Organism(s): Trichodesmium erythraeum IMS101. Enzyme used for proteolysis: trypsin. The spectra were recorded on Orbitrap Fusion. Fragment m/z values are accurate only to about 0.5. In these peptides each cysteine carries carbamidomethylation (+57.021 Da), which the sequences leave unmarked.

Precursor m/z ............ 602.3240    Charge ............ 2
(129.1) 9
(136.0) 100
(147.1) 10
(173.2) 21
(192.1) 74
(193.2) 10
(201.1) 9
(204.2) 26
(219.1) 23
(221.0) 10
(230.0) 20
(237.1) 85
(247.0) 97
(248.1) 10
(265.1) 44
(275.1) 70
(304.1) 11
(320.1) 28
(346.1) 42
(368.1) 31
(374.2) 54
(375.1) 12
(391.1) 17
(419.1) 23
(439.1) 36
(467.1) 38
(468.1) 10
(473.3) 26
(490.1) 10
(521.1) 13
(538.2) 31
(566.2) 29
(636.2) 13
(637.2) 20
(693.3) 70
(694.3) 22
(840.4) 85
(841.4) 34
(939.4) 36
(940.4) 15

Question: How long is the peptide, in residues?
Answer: It contains 11 residues.

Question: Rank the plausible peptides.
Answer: YTVFGYVVAGK (0.99)

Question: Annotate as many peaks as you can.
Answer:
247.0 → b(2)-H2O
237.1 → a(2)
840.4 → y(8)
693.3 → y(7)
275.1 → y(3)
374.2 → y(4)
265.1 → b(2)
346.1 → b(3)-H2O
939.4 → y(9)
841.4 → y(8) iso1
473.3 → y(5)
204.2 → y(2)
694.3 → y(7) iso1
940.4 → y(9) iso1
636.2 → y(6)
375.1 → y(4) iso1
147.1 → y(1)
129.1 → y(1)-H2O